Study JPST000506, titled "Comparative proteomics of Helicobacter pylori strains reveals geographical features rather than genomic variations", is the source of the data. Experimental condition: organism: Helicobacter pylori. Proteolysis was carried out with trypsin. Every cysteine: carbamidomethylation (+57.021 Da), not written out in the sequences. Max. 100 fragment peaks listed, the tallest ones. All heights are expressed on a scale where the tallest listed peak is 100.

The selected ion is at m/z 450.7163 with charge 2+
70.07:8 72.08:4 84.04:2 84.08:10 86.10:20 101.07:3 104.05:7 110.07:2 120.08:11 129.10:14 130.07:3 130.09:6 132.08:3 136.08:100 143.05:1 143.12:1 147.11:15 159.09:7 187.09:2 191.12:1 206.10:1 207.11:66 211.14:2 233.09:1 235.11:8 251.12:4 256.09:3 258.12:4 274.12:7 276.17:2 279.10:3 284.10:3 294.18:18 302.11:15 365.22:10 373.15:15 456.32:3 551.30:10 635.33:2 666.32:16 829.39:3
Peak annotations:
Y immonium 136.08
a2+ 207.11
y2+ 294.18
y5+ 666.32
int. DW 302.11
int. DWA 373.15
y1+ 147.11
y1-H2O+ 129.10
F immonium 120.08
y4+ 551.30
K-NH3 immonium 84.08
y3+ 365.22
b2+ 235.11
int. DW-CO 274.12
W immonium 159.09
y1-NH3+ 130.09
int. WA 258.12
int. YD 279.10
y6+ 829.39
y2-H2O+ 276.17
Ranked matches:
  AYDWAFK [99%]
Elemental formula: C45H57N9O11
Calculated mass: 899.4178 Da
Error: +0.3 ppm
Intensity explained: 81%
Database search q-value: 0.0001
Precursor neutral mass: 899.418 Da
Order taken from the database: none